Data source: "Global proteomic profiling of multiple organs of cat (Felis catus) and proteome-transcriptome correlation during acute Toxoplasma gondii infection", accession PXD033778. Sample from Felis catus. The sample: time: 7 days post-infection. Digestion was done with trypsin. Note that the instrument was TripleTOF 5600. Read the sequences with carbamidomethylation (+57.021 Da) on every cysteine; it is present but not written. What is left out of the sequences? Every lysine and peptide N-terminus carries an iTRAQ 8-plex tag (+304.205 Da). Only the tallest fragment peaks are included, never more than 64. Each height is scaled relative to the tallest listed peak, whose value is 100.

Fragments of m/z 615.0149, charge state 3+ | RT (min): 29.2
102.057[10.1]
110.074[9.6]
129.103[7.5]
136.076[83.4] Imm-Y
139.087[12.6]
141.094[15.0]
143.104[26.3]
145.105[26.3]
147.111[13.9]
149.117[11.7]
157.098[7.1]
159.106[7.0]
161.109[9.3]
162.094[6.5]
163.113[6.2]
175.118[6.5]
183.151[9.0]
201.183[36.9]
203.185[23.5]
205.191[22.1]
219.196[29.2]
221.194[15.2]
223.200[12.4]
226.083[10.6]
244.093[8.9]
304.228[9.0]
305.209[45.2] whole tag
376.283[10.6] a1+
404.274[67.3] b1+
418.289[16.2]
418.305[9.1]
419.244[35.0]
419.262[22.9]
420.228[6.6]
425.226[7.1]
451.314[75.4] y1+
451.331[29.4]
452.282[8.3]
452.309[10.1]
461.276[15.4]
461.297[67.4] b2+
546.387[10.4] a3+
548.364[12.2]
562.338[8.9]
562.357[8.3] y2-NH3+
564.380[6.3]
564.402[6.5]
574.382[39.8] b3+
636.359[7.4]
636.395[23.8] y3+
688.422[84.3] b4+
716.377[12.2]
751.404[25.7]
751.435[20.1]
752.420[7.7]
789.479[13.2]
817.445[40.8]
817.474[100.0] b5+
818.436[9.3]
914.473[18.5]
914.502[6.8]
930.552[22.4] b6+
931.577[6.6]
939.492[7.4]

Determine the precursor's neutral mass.
That works out to 1842.023 Da: (m/z − 1.00728) × 3.

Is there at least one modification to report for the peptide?
No modification to report.

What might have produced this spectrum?
VGLNELYNGQK (almost certain, 99%)

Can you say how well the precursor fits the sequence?
The calculated m/z is 615.0226, so the error is -12.6 ppm.